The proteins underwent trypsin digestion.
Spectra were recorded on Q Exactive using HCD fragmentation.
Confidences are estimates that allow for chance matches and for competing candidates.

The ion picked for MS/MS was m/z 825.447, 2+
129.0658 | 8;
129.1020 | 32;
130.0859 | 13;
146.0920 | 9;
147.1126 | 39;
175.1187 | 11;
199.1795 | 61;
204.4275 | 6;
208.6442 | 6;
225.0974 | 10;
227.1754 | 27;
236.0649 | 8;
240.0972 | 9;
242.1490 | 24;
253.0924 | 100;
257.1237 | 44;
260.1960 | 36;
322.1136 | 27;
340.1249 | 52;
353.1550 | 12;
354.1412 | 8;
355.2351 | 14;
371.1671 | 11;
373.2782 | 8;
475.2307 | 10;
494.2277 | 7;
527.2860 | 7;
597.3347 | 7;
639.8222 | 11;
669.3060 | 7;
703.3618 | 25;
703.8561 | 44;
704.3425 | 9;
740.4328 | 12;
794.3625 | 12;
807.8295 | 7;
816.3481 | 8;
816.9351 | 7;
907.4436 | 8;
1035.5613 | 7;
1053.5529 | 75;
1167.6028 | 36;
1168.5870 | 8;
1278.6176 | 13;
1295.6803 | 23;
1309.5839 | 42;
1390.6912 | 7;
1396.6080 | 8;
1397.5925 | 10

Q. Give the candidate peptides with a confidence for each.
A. LLQQNPSEHTEIIK, almost certain

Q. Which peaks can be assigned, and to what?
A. y9 at 1053.5529; a2 at 199.1795; int(QQ) at 257.1237; y12-NH3++ at 703.8561; y1 at 147.1126; y10 at 1167.6028; y2 at 260.1960; y1-H2O at 129.1020; b2 at 227.1754; y12-H2O++ at 703.3618; int(LQ) at 242.1490; y11 at 1295.6803; b3 at 355.2351; y1-NH3 at 130.0859; y11-NH3 at 1278.6176; y6 at 740.4328; y11-NH3++ at 639.8222; int(QQN) at 371.1671; int(SEH) at 354.1412; y3 at 373.2782; b5 at 597.3347; precursor-NH3++ at 816.9351; b12 at 1390.6912; y9++ at 527.2860; y9-H2O at 1035.5613

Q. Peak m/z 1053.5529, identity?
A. m/z 1053.5529, ion y9, the last 9 residues (PSEHTEIIK), charge 1+.

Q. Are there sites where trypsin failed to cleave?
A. None were missed.